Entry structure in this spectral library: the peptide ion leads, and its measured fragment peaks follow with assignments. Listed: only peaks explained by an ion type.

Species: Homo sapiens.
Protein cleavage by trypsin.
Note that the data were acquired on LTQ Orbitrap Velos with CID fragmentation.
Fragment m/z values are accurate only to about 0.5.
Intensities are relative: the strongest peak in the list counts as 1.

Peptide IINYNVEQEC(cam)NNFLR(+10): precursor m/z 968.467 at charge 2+
445.4,"0.08" y3
542.3,"0.09" y4-NH3
559.3,"0.09" y4
618.3,"0.06" b5
655.4,"0.08" y5-H2O
673.4,"0.16" y5
700.4,"0.07" b6-NH3
717.4,"0.14" b6
798.6,"0.06" y12^2
816.3,"0.08" y6-NH3
829.4,"0.08" b7-NH3
833.4,"0.57" y6
834.3,"0.13" y6+i
846.5,"0.15" b7 or y13-H2O^2
855.4,"0.08" y13^2
1072.5,"0.09" y8-H2O
1073.4,"0.12" y8-NH3
1090.4,"0.59" y8
1091.5,"0.33" y8+i
1103.6,"0.09" b9
1201.5,"0.12" y9-H2O
1202.4,"0.15" y9-NH3
1203.6,"0.08" y9-NH3+i
1219.4,"1.00" y9
1220.5,"0.44" y9+i
1263.5,"0.08" b10
1301.6,"0.06" y10-NH3
1318.6,"0.31" y10
1319.6,"0.19" y10+i
1432.6,"0.29" y11
1433.6,"0.14" y11+i
1595.7,"0.10" y12
1596.7,"0.08" y12+i
ID confidence: 0.99

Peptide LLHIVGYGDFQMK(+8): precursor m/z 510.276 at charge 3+
286.3,"0.08" y2
364.1,"0.12" b3
367.3,"0.11" y6^2
397.3,"0.07" y3-NH3
398.6,"0.09" b7^2
448.9,"0.27" y7^2
477.3,"0.21" b4 or y8^2
561.2,"0.59" y4
562.3,"0.12" y4+i
576.4,"0.22" b5
577.5,"0.09" b5+i
633.5,"0.42" b6
634.4,"0.13" b6+i
676.4,"0.31" y5
677.3,"0.12" y5+i
733.4,"1.00" y6
734.3,"0.34" y6+i
796.5,"0.27" b7
797.5,"0.13" b7+i
953.4,"0.12" y8
ID confidence: 0.99

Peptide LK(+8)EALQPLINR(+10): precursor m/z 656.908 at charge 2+
379.3,"0.06" b3
450.3,"0.06" b4
563.3,"0.11" b5
605.3,"0.13" y5-NH3
622.4,"1.00" y5
623.4,"0.32" y5+i
673.4,"0.08" b6-H2O
691.4,"0.11" b6
692.5,"0.07" b6+i
732.4,"0.10" y6-H2O
750.4,"0.33" y6
751.4,"0.16" y6+i
788.4,"0.05" b7
863.5,"0.21" y7
864.5,"0.11" y7+i
934.6,"0.18" y8
935.5,"0.06" y8+i
1063.5,"0.23" y9
ID confidence: 0.99

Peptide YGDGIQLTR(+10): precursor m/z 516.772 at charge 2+
185.1,"0.05" y1
221.0,"0.16" b2
268.2,"0.05" y2-H2O
286.2,"0.15" y2
318.1,"0.07" b3-H2O
336.2,"0.21" b3
393.2,"0.11" b4
399.3,"0.35" y3
400.3,"0.07" y3+i
478.2,"0.41" a5
488.2,"0.12" b5-H2O
489.2,"0.05" b5-H2O+i
527.2,"1.00" y4
528.3,"0.24" y4+i
634.3,"0.06" b6
640.4,"0.19" y5
641.5,"0.07" y5+i
697.4,"0.39" y6
698.5,"0.12" y6+i
730.4,"0.04" b7-NH3
747.4,"0.05" b7
812.4,"0.33" y7
813.5,"0.10" y7+i
852.4,"0.06" y8-NH3
869.5,"0.25" y8
870.4,"0.08" y8+i
ID confidence: 0.99

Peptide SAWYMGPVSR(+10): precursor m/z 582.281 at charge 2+
345.2,"0.18" b3
468.3,"0.25" y4
469.3,"0.06" y4+i
480.2,"0.08" a4
490.1,"0.09" b4-H2O
503.1,"0.38" y8^2
508.2,"0.22" b4
509.2,"0.06" b4+i
525.2,"1.00" y5
526.2,"0.23" y5+i
611.2,"0.08" a5
621.3,"0.08" b5-H2O
639.2,"0.21" b5
640.2,"0.08" b5+i
656.3,"0.85" y6
657.4,"0.22" y6+i
696.2,"0.14" b6
697.3,"0.06" b6+i
819.4,"0.41" y7
820.3,"0.19" y7+i
1005.4,"0.07" y8
ID confidence: 0.99